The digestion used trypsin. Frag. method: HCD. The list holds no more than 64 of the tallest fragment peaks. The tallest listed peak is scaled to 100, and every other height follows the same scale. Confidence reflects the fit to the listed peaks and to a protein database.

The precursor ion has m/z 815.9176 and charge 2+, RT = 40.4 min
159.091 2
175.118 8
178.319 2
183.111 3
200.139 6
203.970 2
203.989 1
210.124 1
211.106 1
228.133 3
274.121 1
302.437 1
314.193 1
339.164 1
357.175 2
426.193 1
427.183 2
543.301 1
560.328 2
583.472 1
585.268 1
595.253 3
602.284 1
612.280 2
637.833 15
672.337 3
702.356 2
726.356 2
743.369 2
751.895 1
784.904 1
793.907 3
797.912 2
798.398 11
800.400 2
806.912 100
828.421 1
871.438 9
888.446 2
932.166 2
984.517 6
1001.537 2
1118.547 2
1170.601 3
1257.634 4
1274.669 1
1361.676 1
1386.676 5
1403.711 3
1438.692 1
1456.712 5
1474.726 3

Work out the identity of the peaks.
precursor-H2O^2+ (806.91), y10^2+ (637.83), y7-NH3 (871.44), y1 (175.12), a2 (200.14), y8-NH3 (984.52), y11-NH3 (1386.68), b12 (1456.71), y10-NH3 (1257.63), b2 (228.13), y5-NH3 (672.34), y9-NH3 (1170.60), y11 (1403.71), b5-H2O (612.28), y6-NH3 (800.40), y11^2+ (702.36), W immonium (159.09), y8 (1001.54), b4-NH3 (427.18), b6 (743.37), b3 (357.18), y4 (560.33), b6-NH3 (726.36), b3-H2O (339.16), y10 (1274.67), b12-H2O (1438.69), b2-NH3 (211.11), y12^2+ (751.90), y4-NH3 (543.30), b4-H2O (426.19), y2-NH3 (314.19), b2-H2O (210.12)

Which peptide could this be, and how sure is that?
QVESWLAQEQTRR, probability 0.99

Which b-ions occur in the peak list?
b2, b3, b6 and b12.

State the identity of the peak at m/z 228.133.
The peak at m/z 228.133 is the ion b2, which here means the first 2 residues (QV), charge 1+.